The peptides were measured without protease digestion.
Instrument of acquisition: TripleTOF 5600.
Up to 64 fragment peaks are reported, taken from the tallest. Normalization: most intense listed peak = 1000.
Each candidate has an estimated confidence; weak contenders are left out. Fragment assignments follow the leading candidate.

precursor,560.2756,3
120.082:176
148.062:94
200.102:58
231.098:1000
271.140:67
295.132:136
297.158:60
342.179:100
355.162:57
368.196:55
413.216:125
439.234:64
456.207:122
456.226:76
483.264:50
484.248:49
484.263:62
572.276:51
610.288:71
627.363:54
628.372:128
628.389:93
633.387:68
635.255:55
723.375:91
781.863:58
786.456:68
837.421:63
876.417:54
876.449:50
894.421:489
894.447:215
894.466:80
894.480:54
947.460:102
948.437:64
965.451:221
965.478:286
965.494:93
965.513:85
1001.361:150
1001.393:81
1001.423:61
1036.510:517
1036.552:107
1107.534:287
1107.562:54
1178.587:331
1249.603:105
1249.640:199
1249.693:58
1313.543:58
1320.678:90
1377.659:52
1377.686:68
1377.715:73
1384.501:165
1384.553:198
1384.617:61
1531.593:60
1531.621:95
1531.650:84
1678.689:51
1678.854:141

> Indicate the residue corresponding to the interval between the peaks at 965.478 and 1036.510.
The two peaks differ by 71.032; this matches alanine (A), residue mass 71.037.

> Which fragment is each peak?
y2 +PD 231.098 | y7 572.276 | b4 456.207 | b6 +PG 610.288 | b7 +L 723.375 | b8 +N 837.421 | b9 +G 894.421 | b10 +A 965.478 | b11 +A 1036.510 | b12 +A 1107.534 | b13 +A 1178.587 | b14 +A 1249.603 | b15 +A 1320.678 | b16 +G 1377.686 | b9-18 876.417 | b10-18 947.460 | b10-17 948.437 | int GAAA 271.140 | int AGAP 297.158 | int GLNG 342.179 | int PEQ 355.162 | int PGLNG 439.234

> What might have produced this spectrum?
  TPEQPGLNGAAAAAAGAPD 99%

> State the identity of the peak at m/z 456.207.
The signal at m/z 456.207 is annotated b4: the first 4 residues (TPEQ), charge 1+.

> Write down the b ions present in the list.
b4, b6, b7, b8, b9, b10, b11, b12, b13, b14, b15 and b16.